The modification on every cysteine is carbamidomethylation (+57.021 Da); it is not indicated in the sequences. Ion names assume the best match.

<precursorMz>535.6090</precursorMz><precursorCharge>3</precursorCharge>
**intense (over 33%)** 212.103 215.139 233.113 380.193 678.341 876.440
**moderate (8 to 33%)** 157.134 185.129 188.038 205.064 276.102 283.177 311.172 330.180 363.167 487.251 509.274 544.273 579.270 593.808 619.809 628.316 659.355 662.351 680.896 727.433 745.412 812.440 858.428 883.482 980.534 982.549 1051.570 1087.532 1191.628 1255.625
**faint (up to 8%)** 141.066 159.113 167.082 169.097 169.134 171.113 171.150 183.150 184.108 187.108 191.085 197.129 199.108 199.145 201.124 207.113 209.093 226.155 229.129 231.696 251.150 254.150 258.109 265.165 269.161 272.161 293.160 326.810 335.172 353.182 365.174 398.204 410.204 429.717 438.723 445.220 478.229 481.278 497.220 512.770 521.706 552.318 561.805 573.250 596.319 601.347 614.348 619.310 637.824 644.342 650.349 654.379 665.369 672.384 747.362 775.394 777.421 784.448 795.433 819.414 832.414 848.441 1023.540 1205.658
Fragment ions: y2 at 233.11, y12^2 at 665.37, b2 at 205.06, b3 at 276.10, b5 at 579.27, b6 at 678.34, b7 at 775.39, b8 at 876.44, b8^2 at 438.72, b9^2 at 487.25, b10 at 1087.53, b10^2 at 544.27, b11^2 at 593.81, b2-CH4SO at 141.07, b3-CH4SO at 212.10, b8-CH4SO at 812.44, b8-H2O at 858.43, b8-H2O^2 at 429.72, b10-CH4SO at 1023.54, b12-H2O at 1255.63, b12-H2O^2 at 628.32, a6 at 650.35, a8 at 848.44, internal PNV at 311.17, internal PNVS at 398.20, internal PTPN at 410.20, internal PTPNV at 509.27
Assignment: GM(+15.99)AFRVPTPNVSVVD
Est. probability: 0.99
PTMs: oxidation on M2 | Monoisotopic mass: 1603.8028 Da | Precursor mass error: +1.5 ppm | Share of listed intensity explained: 50% | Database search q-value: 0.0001 | Observed mass: 1603.805 Da | Order not shown by the fragments: G1-M2, F4-R5, S12-V13, V14-D15

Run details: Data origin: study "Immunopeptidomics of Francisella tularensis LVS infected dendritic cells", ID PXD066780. These are peptides measured without any protease digest. Instrument for these spectra: Q Exactive.